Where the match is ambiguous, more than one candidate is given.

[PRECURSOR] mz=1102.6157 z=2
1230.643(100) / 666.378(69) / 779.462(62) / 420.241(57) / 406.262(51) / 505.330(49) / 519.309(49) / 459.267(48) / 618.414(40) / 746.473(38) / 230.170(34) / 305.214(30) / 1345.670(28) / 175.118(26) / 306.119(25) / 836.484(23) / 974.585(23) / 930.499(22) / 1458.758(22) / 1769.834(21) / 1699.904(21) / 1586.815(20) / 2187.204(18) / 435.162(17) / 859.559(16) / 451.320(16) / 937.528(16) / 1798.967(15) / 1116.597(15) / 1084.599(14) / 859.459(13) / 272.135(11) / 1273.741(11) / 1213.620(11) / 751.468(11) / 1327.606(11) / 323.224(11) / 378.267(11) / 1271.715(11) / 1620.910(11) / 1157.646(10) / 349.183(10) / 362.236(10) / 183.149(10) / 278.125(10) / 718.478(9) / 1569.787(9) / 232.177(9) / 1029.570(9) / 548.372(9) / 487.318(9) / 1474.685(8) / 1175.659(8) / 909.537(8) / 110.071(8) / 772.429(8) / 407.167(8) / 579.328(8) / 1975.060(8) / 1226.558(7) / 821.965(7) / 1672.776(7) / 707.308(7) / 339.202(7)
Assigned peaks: y1 = 175.118; y2-NH3 = 272.135; whole tag = 305.214; a1 = 378.267; b1 = 406.262; y4 = 459.267; b2-H2O = 487.318; b2 = 505.330; b3 = 618.414; a4 = 718.478; b4 = 746.473; y7 = 772.429; y8 = 859.459; b5 = 859.559; y9 = 930.499; b6 = 974.585; y10 = 1029.570; y11 = 1116.597; b8-H2O = 1157.646; b8 = 1175.659; y12-NH3 = 1213.620; y12 = 1230.643; y13 = 1345.670; y14 = 1458.758; y15-NH3 = 1569.787; y15 = 1586.815; y16 = 1699.904; y17 = 1798.967
Peptide candidates:
1. [TMTpro]-TVLQIDNSVASALEGINR (very high, 99%)
Chemical formula: C88[13C]7H163N25[15N]2O32; Calculated mass: 2203.2133 Da; Mass error: +1.6 ppm; Intensity explained: 52%; Bonds covered: 13 of 17; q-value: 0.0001; Protein's organism: Mus musculus

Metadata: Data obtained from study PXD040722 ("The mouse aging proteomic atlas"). The sample analysed here came from Mus musculus. Conditions of this sample: strain: C57BL/6J; genotype: wild type; mixed in run: ages 6, 15, 24 and 30 months. Protein digestion was performed with trypsin. Data were collected on Orbitrap Fusion Lumos.